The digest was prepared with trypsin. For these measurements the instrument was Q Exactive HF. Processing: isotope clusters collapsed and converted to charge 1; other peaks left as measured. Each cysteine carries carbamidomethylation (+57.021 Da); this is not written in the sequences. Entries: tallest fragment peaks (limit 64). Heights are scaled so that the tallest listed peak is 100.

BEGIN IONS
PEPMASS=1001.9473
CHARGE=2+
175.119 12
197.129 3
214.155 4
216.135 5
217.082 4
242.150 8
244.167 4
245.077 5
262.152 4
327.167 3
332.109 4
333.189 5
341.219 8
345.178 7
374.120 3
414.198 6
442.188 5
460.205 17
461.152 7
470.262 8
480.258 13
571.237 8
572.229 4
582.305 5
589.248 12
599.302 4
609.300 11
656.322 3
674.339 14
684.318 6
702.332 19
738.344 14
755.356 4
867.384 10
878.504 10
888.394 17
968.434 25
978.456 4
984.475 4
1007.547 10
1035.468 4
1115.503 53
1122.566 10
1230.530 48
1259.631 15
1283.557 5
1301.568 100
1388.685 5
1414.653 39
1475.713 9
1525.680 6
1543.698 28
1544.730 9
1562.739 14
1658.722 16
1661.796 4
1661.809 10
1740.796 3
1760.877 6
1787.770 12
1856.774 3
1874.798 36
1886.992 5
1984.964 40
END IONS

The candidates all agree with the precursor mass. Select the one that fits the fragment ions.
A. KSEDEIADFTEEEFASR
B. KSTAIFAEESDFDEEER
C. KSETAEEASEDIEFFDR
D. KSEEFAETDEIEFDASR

A.

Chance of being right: 99%
Labelled peaks:
ion	m/z
y1	175.119
b2	216.135
internal SE	217.082
internal ED	245.077
y2	262.152
b3-H2O	327.167
internal SED	332.109
y3	333.189
b3	345.178
internal EDE	374.120
b4	460.205
internal SEDE	461.152
y4	480.258
b5-H2O	571.237
b5	589.248
y5	609.300
a6	674.339
b6-H2O	684.318
b6	702.332
y6	738.344
b7-H2O	755.356
y7	867.384
b8	888.394
y8	968.434
b9	1035.468
y9	1115.503
y10	1230.530
y11-H2O	1283.557
y11	1301.568
y12	1414.653
y13-H2O	1525.680
y13	1543.698
y14	1658.722
y15	1787.770
y16-H2O	1856.774
y16	1874.798